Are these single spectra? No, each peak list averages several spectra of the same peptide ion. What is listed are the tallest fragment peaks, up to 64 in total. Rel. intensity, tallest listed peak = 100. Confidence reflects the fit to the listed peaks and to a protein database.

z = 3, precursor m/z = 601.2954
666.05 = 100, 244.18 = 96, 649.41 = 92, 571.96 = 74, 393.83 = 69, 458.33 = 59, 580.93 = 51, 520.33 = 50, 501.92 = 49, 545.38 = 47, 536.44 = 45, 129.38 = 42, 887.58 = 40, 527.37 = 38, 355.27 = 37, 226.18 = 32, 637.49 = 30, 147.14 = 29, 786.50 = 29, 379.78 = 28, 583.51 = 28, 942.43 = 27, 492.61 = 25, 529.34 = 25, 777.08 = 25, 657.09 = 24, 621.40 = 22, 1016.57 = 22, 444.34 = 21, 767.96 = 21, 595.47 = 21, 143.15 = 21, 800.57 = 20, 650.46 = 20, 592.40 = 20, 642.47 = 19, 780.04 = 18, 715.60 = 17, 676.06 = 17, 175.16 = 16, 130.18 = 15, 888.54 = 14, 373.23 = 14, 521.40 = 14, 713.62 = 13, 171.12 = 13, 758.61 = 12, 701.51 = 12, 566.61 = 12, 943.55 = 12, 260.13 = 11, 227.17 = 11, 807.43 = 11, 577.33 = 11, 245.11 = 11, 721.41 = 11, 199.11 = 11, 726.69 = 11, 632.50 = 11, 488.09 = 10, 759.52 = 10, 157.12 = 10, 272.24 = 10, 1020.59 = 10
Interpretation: RSFEEHESSALGVEPK
Certainty: near certain, 99%
Mods: none
Chemical formula: C77H120N22O28
Calculated monoisotopic mass: 1800.8642 Da
Share of listed intensity explained: 68%
Stretches of unproven order: R1-E4, E14-P15
Matched peaks:
147.14	y(1)
226.18	y(2)-H2O or b(2)-H2O
244.18	y(2) or b(2)
355.27	y(3)-H2O
373.23	y(3)
393.83	b(6)^2+
444.34	y(9)^2+ or b(12)^3+
458.33	b(7)^2+
501.92	b(8)^2+
520.33	b(4)
521.40	b(4) isotope
529.34	y(5)
536.44	b(9)-H2O^2+
545.38	b(9)^2+
571.96	b(10)-H2O^2+
577.33	y(11)^2+
580.93	b(10)^2+
595.47	precursor-H2O^3+
621.40	a(5)
637.49	b(11)^2+
642.47	y(6)
649.41	b(5)
650.46	b(5) isotope
666.05	b(12)^2+
715.60	b(13)^2+
780.04	y(14)^2+ or b(14)^2+
786.50	b(6)
800.57	y(8)
887.58	y(9)
888.54	y(9) isotope
1016.57	y(10)

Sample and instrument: Source organism: Zea mays. These are HCD spectra. Expect fragment mass errors of up to 0.5 m/z.